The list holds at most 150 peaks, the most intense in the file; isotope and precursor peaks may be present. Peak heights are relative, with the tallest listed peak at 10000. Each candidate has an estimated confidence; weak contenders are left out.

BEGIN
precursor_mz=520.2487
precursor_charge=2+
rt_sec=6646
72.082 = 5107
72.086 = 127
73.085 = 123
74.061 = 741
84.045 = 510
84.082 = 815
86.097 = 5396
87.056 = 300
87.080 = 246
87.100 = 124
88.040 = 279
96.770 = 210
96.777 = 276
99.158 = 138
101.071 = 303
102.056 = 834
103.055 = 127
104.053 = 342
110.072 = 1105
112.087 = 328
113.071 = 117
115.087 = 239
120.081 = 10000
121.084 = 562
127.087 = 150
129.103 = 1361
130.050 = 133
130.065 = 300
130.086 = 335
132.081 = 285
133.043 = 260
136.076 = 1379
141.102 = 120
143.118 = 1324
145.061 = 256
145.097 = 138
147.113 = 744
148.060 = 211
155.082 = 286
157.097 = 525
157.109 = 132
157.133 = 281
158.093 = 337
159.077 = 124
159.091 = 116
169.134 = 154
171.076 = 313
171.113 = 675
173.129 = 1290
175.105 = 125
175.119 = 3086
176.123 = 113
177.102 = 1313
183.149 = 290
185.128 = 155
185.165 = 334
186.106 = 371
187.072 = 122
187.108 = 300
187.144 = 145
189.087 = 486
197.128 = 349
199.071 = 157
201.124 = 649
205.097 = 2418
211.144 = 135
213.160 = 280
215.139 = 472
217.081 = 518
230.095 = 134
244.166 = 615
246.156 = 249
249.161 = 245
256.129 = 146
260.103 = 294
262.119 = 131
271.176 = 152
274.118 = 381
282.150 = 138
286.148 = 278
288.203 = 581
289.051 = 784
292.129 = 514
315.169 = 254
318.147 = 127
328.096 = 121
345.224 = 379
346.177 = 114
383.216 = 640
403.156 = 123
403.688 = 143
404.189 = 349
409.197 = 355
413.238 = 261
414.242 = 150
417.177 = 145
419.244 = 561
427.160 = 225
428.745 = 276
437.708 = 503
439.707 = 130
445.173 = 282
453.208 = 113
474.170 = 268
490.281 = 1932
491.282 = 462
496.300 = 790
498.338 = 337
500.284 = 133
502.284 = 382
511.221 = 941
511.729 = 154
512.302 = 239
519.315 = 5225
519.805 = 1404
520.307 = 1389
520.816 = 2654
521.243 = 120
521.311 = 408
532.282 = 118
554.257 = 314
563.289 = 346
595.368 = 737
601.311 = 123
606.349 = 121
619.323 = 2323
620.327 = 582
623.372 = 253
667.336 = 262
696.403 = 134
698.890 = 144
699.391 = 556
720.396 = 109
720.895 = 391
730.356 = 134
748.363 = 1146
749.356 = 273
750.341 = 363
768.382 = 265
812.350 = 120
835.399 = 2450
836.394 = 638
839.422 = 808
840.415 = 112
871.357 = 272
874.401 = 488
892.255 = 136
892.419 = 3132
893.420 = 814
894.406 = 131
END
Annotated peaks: 175.119: y1, 288.203: y2, 419.244: y3, 490.281: y4, 619.323: y5, 748.363: y6, 835.399: y7, 892.419: y8, 205.097: b2, 292.129: b3, 157.109: y1-H2O, 158.093: y1-NH3, 271.176: y2-NH3, 601.311: y5-H2O, 730.356: y6-H2O, 409.197: y7-H2O^2, 874.401: y8-H2O, 437.708: y8-H2O^2, 274.118: b3-H2O, 177.102: a2, 511.729: precursor-NH3^2, 145.061: internal GS, 189.087: internal SE-CO, 199.071: internal SE-H2O, 217.081: internal SE, 84.045: E-H2O immonium, 86.097: L/I immonium, 102.056: E immonium, 104.053: M immonium, 112.087: R-NH3 immonium, 120.081: F immonium, 87.100: L/I immonium iso1, 121.084: F immonium iso1, 176.123: y1 iso1, 491.282: y4 iso1, 620.327: y5 iso1, 836.394: y7 iso1, 893.420: y8 iso1
Shortlist:
1) FGSEEAMIR (confident)
Mods: none
Calculated mass: 1038.4804 Da
Precursor error: +2.3 ppm
Explained intensity: 46%
Backbone bonds with an ion: 8 of 8
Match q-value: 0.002
Specificity: one end was not made by the enzyme
Order not fixed by the main ion series: none

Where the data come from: Sample details: organism: Synechococcus; treatment: cyanophage infection. Digested with trypsin. For these measurements the instrument was Q Exactive and fragmentation was done by HCD.